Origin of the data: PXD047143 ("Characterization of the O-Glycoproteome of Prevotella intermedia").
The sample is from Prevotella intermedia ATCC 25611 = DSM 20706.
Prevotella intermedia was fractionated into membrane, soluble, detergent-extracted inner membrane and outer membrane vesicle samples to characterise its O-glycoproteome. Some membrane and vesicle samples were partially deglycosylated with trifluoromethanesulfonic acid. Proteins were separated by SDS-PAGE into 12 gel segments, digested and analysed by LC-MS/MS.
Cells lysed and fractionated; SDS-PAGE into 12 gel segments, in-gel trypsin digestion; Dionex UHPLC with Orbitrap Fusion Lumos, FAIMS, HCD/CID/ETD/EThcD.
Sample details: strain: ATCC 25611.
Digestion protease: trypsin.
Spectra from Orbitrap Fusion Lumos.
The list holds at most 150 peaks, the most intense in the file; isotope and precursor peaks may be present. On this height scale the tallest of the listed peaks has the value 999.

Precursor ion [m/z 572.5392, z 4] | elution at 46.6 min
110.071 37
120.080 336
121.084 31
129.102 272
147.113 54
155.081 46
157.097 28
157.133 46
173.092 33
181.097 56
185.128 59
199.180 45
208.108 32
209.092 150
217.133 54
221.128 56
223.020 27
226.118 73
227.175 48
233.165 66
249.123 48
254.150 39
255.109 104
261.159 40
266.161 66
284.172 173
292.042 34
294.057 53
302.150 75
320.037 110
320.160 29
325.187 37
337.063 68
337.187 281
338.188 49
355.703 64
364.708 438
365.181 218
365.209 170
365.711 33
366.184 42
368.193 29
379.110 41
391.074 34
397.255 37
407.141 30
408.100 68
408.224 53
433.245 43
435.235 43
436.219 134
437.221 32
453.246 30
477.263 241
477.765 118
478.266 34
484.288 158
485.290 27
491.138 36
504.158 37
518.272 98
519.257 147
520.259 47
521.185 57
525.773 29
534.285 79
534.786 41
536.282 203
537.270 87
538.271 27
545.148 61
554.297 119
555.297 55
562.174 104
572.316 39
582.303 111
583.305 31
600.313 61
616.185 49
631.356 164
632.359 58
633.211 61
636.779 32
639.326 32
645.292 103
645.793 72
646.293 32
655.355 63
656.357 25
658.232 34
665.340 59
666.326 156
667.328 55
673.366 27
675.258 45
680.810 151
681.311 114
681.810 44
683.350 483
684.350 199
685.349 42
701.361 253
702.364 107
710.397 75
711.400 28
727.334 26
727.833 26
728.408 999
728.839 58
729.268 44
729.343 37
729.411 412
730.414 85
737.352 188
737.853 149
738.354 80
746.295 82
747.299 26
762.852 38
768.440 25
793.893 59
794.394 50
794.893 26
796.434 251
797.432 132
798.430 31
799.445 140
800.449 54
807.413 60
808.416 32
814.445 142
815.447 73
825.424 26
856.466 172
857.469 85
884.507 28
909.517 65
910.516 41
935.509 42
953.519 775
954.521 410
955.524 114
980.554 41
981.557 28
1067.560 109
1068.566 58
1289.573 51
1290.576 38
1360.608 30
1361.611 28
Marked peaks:
147.113	y1 +K
284.172	y2 +H
397.255	y3 +L
484.288	y4 +S
631.356	y5 +F
728.408	y6 +P
364.708	y6^2
799.445	y7 +A
856.466	y8 +G
953.519	y9 +P
477.263	y9^2
1067.560	y10 +N
534.285	y10^2
1289.573	y11 +C[+119.0041]
645.292	y11^2
1360.608	y12 +A
680.810	y12^2
737.352	y13^2 +L
793.893	y14^2 +I
226.118	b2 +QP
453.246	b5 +GVA
554.297	b6 +T
701.361	b7 +F
814.445	b8 +I
129.102	y1-H2O
266.161	y2-H2O
710.397	y6-H2O
355.703	y6-H2O^2
935.509	y9-H2O
525.773	y10-NH3^2
636.779	y11-NH3^2
728.839	y13-NH3^2
208.108	b2-H2O
209.092	b2-NH3
365.181	b4-NH3
435.235	b5-H2O
436.219	b5-NH3
536.282	b6-H2O
537.270	b6-NH3
683.350	b7-H2O
796.434	b8-H2O
909.517	b9-H2O
980.554	b10-H2O
673.366	a7
155.081	int PG
157.097	int GV
157.133	int LA-CO
173.092	int AT
185.128	int LA
199.180	int IL-CO
221.128	int TF-CO
227.175	int IL
233.165	int FI-CO
249.123	int TF
254.150	int PGV
261.159	int FI
294.057	int AC[+119.0041]
302.150	int ATF-H2O
320.160	int ATF
325.187	int PGVA
337.063	int C[+119.0041]N
407.141	int LAC[+119.0041]
408.100	int AC[+119.0041]N
433.245	int ATFI
491.138	int C[+119.0041]NPG
521.185	int LAC[+119.0041]N
582.303	int PFSLH
110.071	immonium H
120.080	immonium F
121.084	immonium F isotope
365.209	y6^2 isotope
365.711	y6^2 2nd isotope
366.184	b4-NH3 isotope
437.221	b5-NH3 isotope
477.765	y9^2 isotope
478.266	y9^2 2nd isotope
485.290	y4 isotope
534.786	y10^2 isotope
538.271	b6-NH3 isotope
555.297	b6 isotope
583.305	int PFSLH isotope
632.359	y5 isotope
645.793	y11^2 isotope
646.293	y11^2 2nd isotope
681.311	y12^2 isotope
681.810	y12^2 2nd isotope
684.350	b7-H2O isotope
685.349	b7-H2O 2nd isotope
702.364	b7 isotope
711.400	y6-H2O isotope
729.343	y13-NH3^2 isotope
737.853	y13^2 isotope
738.354	y13^2 2nd isotope
794.394	y14^2 isotope
794.893	y14^2 2nd isotope
797.432	b8-H2O isotope
798.430	b8-H2O 2nd isotope
800.449	y7 isotope
815.447	b8 isotope
857.469	y8 isotope
910.516	b9-H2O isotope
954.521	y9 isotope
955.524	y9 2nd isotope
981.557	b10-H2O isotope
1068.566	y10 isotope
1290.576	y11 isotope
1361.611	y12 isotope
Rank 1: QPGVATFILAC[+119.0041]NPGAPFSLHK
Probability: 90%
Chemical formula: C103H159N27O28S2
Calculated mass: 2286.1289 Da
Mass error: -0.5 ppm
Backbone bonds with an ion: 17 of 20
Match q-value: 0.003
Observed mass: 2286.128 Da